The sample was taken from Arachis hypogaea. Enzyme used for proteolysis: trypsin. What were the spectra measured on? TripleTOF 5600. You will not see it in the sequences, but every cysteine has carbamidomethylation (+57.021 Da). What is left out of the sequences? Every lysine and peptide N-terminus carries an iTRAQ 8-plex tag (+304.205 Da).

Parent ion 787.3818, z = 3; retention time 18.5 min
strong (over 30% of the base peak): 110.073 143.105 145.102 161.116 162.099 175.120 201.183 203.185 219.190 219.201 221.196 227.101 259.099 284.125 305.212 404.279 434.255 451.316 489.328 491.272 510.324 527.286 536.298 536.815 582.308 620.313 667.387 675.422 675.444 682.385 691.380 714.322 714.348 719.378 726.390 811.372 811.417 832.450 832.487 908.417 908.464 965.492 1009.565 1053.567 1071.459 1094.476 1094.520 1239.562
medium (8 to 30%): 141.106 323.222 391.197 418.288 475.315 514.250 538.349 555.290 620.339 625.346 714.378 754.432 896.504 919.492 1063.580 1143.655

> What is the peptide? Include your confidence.
* GEEVISM(ox)TVEGPPPPEESR | 0.98

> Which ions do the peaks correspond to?
y1 (175.120), y3 (391.197), b2 (491.272), b3 (620.313), y6 (714.348), b4 (719.378), y7 (811.417), b5 (832.487), y8 (908.464), b6 (919.492), y9 (965.492), y10 (1094.520)